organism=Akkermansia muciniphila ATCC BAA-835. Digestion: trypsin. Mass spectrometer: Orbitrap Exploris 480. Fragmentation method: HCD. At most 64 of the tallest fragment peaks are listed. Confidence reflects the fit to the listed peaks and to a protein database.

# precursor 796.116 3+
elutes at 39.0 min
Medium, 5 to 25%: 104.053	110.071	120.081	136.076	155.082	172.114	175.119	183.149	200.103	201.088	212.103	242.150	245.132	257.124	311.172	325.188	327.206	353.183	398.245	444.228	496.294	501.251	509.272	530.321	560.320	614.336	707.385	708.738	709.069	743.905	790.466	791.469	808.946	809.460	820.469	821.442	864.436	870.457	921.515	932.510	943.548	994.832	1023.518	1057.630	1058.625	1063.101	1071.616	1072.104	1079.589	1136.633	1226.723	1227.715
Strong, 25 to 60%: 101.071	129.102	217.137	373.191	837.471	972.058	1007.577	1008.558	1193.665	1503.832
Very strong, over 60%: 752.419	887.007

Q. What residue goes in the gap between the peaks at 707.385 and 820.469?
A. The gap equals 113.084 and corresponds to leucine or isoleucine (L/I), which has a residue mass of 113.084.

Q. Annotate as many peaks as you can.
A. 752.419 (y14 2+), 887.007 (y17 2+), 837.471 (y16 2+), 1008.558 (y9), 217.137 (a2), 972.058 (y19 2+), 1007.577 (y20 2+), 1503.832 (y14), 373.191 (b3), 101.071 (imm Q), 1193.665 (b12), 120.081 (imm F), 245.132 (b2), 242.150 (internal-LQ), 943.548 (y18 2+), 212.103 (internal-PN), 707.385 (y6), 325.188 (internal-LPN), 501.251 (b5), 1071.616 (y21 2+), 1063.101 (y21-NH3 2+), 104.053 (imm M), 175.119 (y1), 921.515 (y8), 200.103 (internal-QA), 311.172 (internal-PNV), 743.905 (y14-NH3 2+), 614.336 (b6), 820.469 (y7), 444.228 (b4), 327.206 (internal-GIVG), 560.320 (y5), 257.124 (internal-QAG)

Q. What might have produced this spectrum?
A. MLQAGIVGLPNVGKSTLFNAVTR
Conf.: confident, 99%
Also possible: none close

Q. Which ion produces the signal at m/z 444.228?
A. The signal at m/z 444.228 corresponds to b4, namely the first 4 residues (MLQA), charge 1+.